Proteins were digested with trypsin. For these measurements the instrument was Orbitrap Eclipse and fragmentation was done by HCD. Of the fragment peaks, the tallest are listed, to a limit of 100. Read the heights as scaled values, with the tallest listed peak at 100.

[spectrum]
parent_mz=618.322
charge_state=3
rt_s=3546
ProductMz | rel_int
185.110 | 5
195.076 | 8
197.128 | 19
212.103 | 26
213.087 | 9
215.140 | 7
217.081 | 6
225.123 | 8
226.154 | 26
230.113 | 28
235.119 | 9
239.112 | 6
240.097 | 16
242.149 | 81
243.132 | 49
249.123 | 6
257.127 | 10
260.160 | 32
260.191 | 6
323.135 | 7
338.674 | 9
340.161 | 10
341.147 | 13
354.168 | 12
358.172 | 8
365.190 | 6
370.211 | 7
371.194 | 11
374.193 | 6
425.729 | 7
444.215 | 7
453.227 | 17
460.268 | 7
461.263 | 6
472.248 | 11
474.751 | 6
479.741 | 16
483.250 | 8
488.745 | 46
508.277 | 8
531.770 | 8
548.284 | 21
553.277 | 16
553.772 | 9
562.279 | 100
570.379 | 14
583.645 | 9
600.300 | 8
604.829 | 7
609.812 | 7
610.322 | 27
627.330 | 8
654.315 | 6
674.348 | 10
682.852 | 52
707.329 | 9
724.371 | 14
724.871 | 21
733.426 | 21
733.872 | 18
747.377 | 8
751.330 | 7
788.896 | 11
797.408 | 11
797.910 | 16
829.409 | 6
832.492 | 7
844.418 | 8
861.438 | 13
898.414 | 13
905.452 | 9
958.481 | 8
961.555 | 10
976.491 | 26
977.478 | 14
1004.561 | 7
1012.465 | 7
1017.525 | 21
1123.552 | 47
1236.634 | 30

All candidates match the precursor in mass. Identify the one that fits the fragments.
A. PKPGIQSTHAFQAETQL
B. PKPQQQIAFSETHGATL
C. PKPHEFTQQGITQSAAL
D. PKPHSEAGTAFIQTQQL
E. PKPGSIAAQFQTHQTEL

Option D, PKPHSEAGTAFIQTQQL.

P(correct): 99%
Peaks accounted for:
  212.103 int. QT-H2O
  217.081 int. SE
  226.154 b2
  230.113 int. QT
  235.119 int. PH
  242.149 y2-H2O
  243.132 y2-NH3
  257.127 int. QQ
  260.160 y2
  338.674 b6^2+
  340.161 int. QTQ-H2O
  358.172 int. QTQ
  365.190 b7-H2O^2+
  370.211 y3-H2O
  371.194 y3-NH3
  374.193 b7^2+
  444.215 b9-H2O^2+
  453.227 b9^2+
  460.268 b4
  472.248 y4-NH3
  479.741 b10-H2O^2+
  488.745 b10^2+
  553.277 b11-H2O^2+
  553.772 b11-NH3^2+
  562.279 b11^2+
  600.300 y5-NH3
  609.812 b12-H2O^2+
  674.348 b13-NH3^2+
  682.852 b13^2+
  724.371 b14-H2O^2+
  724.871 b14-NH3^2+
  747.377 b7
  788.896 b15-NH3^2+
  797.408 b15^2+
  797.910 b15^2+ M+1
  861.438 b16^2+
  905.452 b9
  958.481 b10-H2O
  976.491 b10
  1123.552 b11
  1236.634 b12